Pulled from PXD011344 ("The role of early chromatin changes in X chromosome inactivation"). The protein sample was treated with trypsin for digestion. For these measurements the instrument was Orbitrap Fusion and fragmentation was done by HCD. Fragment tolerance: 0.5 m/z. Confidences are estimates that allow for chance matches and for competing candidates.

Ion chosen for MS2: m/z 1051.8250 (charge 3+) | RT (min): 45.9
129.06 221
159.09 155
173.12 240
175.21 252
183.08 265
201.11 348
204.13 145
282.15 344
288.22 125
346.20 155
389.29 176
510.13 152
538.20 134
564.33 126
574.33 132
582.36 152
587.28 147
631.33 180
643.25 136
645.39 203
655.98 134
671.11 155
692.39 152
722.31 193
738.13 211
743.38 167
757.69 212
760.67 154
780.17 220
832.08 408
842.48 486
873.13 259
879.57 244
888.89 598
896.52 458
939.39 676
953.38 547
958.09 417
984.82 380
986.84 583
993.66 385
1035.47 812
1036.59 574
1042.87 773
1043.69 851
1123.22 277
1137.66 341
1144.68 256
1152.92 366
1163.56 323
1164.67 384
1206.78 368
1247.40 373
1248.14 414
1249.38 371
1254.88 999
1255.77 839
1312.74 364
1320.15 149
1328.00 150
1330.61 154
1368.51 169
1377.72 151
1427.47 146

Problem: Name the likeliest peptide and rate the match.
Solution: VTVTEDPHIDSHDNDSDIQSSTEELTLR, probability 99%

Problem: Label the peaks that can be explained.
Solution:
y1: 175.21
y2: 288.22
y3: 389.29
y5: 631.33
y9: 1035.47
y10: 1163.56
y21^2+: 1206.78
y22^2+: 1254.88
y23^2+: 1312.74
y25^2+: 1427.47
b2: 201.11
b6: 645.39
b8: 879.57
b17^2+: 939.39
y6-17: 743.38
b2-18: 183.08
b3-18: 282.15
b16-18^2+: 873.13
a2: 173.12
y10^2+ or b16-18^3+: 582.36
y9 13C: 1036.59

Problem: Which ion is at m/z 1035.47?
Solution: m/z: 1035.47 | Ion: y9 | Description: the last 9 residues (SSTEELTLR), charge 1+